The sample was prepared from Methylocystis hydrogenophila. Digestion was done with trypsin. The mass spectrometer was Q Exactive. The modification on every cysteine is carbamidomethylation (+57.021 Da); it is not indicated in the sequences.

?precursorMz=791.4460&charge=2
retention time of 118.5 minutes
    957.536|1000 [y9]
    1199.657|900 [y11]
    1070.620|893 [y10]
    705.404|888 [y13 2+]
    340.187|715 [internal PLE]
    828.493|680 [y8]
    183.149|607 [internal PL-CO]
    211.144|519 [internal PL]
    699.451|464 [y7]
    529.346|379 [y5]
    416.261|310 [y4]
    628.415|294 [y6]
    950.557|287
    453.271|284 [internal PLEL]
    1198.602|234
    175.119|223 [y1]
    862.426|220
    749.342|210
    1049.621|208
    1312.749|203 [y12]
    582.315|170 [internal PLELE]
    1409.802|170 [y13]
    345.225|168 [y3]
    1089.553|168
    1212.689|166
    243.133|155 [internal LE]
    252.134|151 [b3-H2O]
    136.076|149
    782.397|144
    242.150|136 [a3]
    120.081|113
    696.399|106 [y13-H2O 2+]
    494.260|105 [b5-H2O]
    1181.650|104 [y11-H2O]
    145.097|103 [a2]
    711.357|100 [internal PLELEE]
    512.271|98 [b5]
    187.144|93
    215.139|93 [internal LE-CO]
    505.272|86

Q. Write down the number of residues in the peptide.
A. The peptide has 15 residues.

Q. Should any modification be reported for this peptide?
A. No, none.

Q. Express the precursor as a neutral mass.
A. The expression (m/z − 1.00728) × 2 evaluates to 1580.877 Da.

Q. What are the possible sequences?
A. ATPLELEEAVLAAVR (confidence 99%)

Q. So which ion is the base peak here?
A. m/z 957.536 = y9; the last 9 residues (EEAVLAAVR), charge 1+.

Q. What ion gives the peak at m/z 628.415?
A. m/z 628.415 is assigned as y6, that is, the last 6 residues (VLAAVR), charge 1+.

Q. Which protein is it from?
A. UDP-N-acetylmuramoyl-tripeptide--D-alanyl-D-alanine ligase (murF, A0ABX6EK33, Methylocystis rosea), residues 426 to 440.

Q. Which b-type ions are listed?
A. b5.